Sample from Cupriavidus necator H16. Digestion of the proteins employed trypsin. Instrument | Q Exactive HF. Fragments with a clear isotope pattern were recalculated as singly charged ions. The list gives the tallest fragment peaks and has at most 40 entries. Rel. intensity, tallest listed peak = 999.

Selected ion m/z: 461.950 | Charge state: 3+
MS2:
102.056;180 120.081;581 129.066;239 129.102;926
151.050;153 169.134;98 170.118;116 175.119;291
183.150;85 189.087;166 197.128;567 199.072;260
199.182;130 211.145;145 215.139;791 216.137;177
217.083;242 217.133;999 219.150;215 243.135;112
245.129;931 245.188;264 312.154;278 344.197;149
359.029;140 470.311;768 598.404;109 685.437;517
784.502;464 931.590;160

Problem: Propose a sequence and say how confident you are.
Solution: EILPFVSKPVVR [99%]

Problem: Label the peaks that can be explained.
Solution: 175.119 y1, 470.311 y4, 598.404 y5, 685.437 y6, 784.502 y7, 243.135 b2, 102.056 a1, 215.139 a2, 344.197 internal PFV, 120.081 immonium F

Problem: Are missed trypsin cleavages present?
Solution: No missed sites.

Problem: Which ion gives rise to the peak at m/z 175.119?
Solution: The ion at m/z 175.119 is y1, corresponding to the last residue (R), charge 1+.

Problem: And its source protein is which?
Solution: UDP-N-acetylmuramate--L-alanine ligase (murC, Q0K6M5), residues 224 to 235.